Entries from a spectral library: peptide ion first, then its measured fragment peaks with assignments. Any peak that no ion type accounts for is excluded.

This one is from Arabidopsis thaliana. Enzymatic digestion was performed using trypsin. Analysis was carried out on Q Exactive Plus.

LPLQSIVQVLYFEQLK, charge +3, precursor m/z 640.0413
```text
	136.076,65.7 immonium Y
	147.113,14.3 y1
	183.112,10.1 internal-SI-H2O
	183.149,16.4 a2
	201.123,24.0 internal-SI
	211.144,11.3 b2
	228.135,12.0 internal-VQ
	260.195,11.1 y2
	339.201,11.7 internal-PLQ
	371.232,12.3 y3-NH3
	388.252,12.4 y3
	405.177,20.9 internal-FEQ
	499.288,11.2 y4-H2O
	521.312,13.7 b5-H2O
	539.320,19.9 b5
	634.393,13.9 b6-H2O
	652.403,37.0 b6
	664.367,51.3 y5
	751.472,35.4 b7
	827.428,100.0 y6
	879.530,40.3 b8
	940.517,48.0 y7
	1039.584,14.7 y8
```
Est. probability: 0.99

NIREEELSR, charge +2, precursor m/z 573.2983
```text
	84.045,5.7 immonium E-H2O
	86.097,100.0 immonium L/I
	102.055,7.1 immonium E
	112.087,7.8 immonium R-NH3
	158.092,12.3 y1-NH3
	175.119,25.6 y1
	200.139,18.4 a2
	228.134,12.5 b2
	245.124,6.3 y2-NH3
	262.148,5.5 y2
	504.275,8.3 y4
	564.291,7.8 p-H2O++
	564.789,37.0 p-NH3++
	642.309,5.4 b5
	762.364,7.3 y6
	771.363,9.1 b6
	884.439,7.7 b7
	901.429,11.7 y7-NH3
```
Est. probability: 0.99

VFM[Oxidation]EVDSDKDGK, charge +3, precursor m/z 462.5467
```text
	102.055,25.2 immonium E
	104.053,11.4 immonium M
	120.081,100.0 immonium F
	129.103,59.8 y1-H2O
	130.086,16.0 y1-NH3
	147.113,25.9 y1
	204.134,30.2 y2
	219.150,44.6 a2
	319.161,12.5 y3
	570.242,10.1 y10++
	643.778,8.3 y11++
	649.308,12.7 y6
	764.342,25.9 y7
	863.408,18.4 y8
	974.431,8.8 y9-H2O
	992.438,11.4 y9
```
Est. probability: 0.99

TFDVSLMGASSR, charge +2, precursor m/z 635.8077
```text
	88.039,11.7 immonium D
	104.053,12.0 immonium M
	120.081,74.0 immonium F
	175.119,36.5 y1
	221.128,100.0 a2
	249.123,45.4 b2
	364.150,58.5 b3
	477.242,33.9 y5
	608.282,44.1 y6
	721.364,25.5 y7
	808.394,94.6 y8
	907.460,31.4 y9
	1022.492,81.0 y10
```
Est. probability: 0.99

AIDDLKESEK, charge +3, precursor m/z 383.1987
```text
	84.045,9.8 immonium E-H2O
	84.081,32.1 immonium K-NH3
	86.097,100.0 immonium L/I
	88.040,3.6 immonium D
	102.055,15.2 immonium E
	129.102,54.4 y1-H2O
	130.086,11.6 y1-NH3
	147.113,18.9 y1
	157.133,37.9 a2
	185.128,5.7 b2
	363.186,4.0 y3
	367.208,8.6 y6++
	424.720,4.4 y7++
	474.221,3.4 y4-H2O
	482.235,11.9 y8++
	486.257,3.8 internal-DLKE
	492.226,7.5 y4
	538.777,2.8 y9++
	620.325,9.3 y5
	733.403,4.1 y6
	963.460,2.9 y8
```
Est. probability: 0.95
Alternative assignments: ALDDLKESEK (prob. 0.05)

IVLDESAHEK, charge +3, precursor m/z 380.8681
```text
	84.045,3.9 immonium E-H2O
	84.081,14.0 immonium K-NH3
	86.097,100.0 immonium L/I
	102.055,3.6 immonium E
	110.071,7.4 immonium H
	129.102,14.7 y1-H2O
	130.086,5.4 y1-NH3
	147.113,9.7 y1
	185.165,24.6 a2
	201.124,7.6 internal-LD-CO
	213.160,4.9 b2
	217.082,1.6 internal-ES
	229.118,6.1 internal-LD
	258.145,2.6 y2-H2O
	267.107,1.5 internal-HE
	408.181,1.8 y7++
	413.215,3.5 y3
	464.723,2.0 y8++
	571.284,5.6 y5
	682.319,3.0 y6-H2O
	700.328,7.1 y6
	815.355,13.5 y7
	928.435,1.6 y8
```
Est. probability: 0.99